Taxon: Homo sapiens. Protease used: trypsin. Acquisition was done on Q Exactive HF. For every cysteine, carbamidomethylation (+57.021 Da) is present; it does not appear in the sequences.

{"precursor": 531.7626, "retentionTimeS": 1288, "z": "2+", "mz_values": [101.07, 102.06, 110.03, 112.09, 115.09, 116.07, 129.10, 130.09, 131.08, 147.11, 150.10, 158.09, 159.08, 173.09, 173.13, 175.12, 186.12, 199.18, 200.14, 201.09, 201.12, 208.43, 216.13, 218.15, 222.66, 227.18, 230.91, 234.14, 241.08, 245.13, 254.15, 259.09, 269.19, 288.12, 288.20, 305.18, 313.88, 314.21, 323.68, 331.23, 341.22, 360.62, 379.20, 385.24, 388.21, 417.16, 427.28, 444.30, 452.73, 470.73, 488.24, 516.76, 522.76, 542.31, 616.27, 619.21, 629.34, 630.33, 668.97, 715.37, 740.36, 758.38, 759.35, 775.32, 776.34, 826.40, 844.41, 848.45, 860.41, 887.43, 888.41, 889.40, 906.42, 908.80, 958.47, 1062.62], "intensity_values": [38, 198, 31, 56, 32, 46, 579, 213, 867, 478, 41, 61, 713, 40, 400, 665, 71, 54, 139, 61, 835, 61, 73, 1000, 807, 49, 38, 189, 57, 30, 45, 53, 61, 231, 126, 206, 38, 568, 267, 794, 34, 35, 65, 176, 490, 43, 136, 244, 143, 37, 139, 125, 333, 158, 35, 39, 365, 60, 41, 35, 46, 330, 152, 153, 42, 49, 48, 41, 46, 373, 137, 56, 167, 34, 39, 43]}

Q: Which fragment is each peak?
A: 131.08 a2 | 159.08 b2 | 175.12 y1 | 388.21 y6 2+ | 887.43 y7-NH3 | 629.34 y5-NH3 | 522.76 precursor-H2O 2+ | 758.38 y6-NH3 | 323.68 y5 2+ | 444.30 y3 | 288.12 b3 | 102.06 immonium E | 542.31 y4-NH3 | 775.32 b7 | 452.73 y7 2+ | 488.24 y8 2+ | 888.41 b8 | 427.28 y3-NH3 | 288.20 y2 | 379.20 y6-H2O 2+ | 201.09 int AE | 158.09 y1-NH3 | 241.08 int EE-H2O | 112.09 immonium R-NH3 | 259.09 int EE | 860.41 a8 | 417.16 b4 | 173.09 int AE-CO | 619.21 b6 | 958.47 y8-NH3

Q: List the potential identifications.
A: SAEESDRLR - 99%

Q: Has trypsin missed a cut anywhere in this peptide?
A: The count is 1, after R7.

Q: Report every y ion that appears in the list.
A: y1, y2, y3, y5, y6, y7 and y8.